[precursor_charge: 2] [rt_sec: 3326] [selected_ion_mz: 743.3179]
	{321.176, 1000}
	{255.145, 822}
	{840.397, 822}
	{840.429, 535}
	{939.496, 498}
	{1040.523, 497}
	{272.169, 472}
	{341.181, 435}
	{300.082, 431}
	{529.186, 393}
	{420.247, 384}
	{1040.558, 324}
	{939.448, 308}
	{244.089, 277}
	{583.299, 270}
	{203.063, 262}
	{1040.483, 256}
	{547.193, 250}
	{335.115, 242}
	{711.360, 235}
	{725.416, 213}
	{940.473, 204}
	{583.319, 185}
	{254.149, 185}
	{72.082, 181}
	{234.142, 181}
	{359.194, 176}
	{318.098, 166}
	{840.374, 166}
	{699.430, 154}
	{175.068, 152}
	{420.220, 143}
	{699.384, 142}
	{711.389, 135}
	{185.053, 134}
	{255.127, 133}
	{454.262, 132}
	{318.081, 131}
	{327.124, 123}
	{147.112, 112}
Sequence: DSDQTVEQYVSSK (confidence 0.99)
Chemical formula: C61H96N16O27
Monoisotopic mass: 1484.6631 Da
Order not fixed by the main ion series: D1-S2
Ions assigned: 147.11 -> y1 | 234.14 -> y2 | 321.18 -> y3 | 420.25 -> y4 | 583.30 -> y5 | 711.36 -> y6 | 840.40 -> y7 | 939.50 -> y8 | 1040.52 -> y9 | 203.06 -> b2 | 318.10 -> b3 | 547.19 -> b5 | 185.05 -> b2-H2O | 300.08 -> b3-H2O | 529.19 -> b5-H2O | 175.07 -> a2 | 244.09 -> internal DQ | 72.08 -> imm. V

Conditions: Recorded for this sample: organism: Lactobacillus reuteri; strain: ATCC 23272; material: cell pellet; time: 60 h growth; medium: MRS broth, anaerobic. Proteolysis was carried out with trypsin. The instrument was TripleTOF 5600.